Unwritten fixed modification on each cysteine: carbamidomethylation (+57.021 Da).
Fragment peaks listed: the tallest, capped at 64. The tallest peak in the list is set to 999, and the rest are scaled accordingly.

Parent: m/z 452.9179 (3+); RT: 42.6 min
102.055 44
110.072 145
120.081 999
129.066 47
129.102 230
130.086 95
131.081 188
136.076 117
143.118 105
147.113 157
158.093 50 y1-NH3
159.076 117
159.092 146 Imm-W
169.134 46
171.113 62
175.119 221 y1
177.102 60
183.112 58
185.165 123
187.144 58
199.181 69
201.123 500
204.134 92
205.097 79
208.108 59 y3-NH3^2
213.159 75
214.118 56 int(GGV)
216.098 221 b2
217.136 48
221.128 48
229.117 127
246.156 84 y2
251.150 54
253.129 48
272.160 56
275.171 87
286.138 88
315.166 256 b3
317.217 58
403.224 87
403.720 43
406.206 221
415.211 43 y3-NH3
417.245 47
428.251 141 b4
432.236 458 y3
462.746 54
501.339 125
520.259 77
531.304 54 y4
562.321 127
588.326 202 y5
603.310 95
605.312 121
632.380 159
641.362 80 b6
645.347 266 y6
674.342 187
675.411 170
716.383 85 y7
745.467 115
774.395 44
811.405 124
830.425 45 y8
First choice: TNVIVNAGGVWAR
ID confidence: confident, 99%
Molecular formula: C60H97N19O17; Share of listed intensity explained: 30%; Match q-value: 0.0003; Source protein: Sarcosine dehydrogenase (PSYICH_LOCUS4877, A0A9P0GBV2); Protein positions: 232-244; Protein's organism: Psylliodes chrysocephalus; Precursor neutral mass: 1355.732 Da; Order not shown by the fragments: T1-N2

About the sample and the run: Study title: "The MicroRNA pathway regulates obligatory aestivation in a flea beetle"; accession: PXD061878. The sample was sourced from Psylliodes chrysocephalus. The study asks whether the microRNA pathway regulates obligatory summer dormancy (aestivation) in the cabbage stem flea beetle. Female adults fed dsRNA against Dicer-1 and Drosha, or control dsRNA against GFP, were sampled before aestivation (5 days) and during aestivation (15 days), with controls also at 30 days. Whole-body proteomes were compared by label-free quantification. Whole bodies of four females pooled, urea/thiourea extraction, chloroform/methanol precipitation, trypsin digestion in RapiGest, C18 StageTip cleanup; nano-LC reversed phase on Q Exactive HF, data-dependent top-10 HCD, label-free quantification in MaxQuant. Recorded for this sample: material: whole body, adult females (pool of 4). Enzyme: trypsin. Spectra were acquired by HCD fragmentation.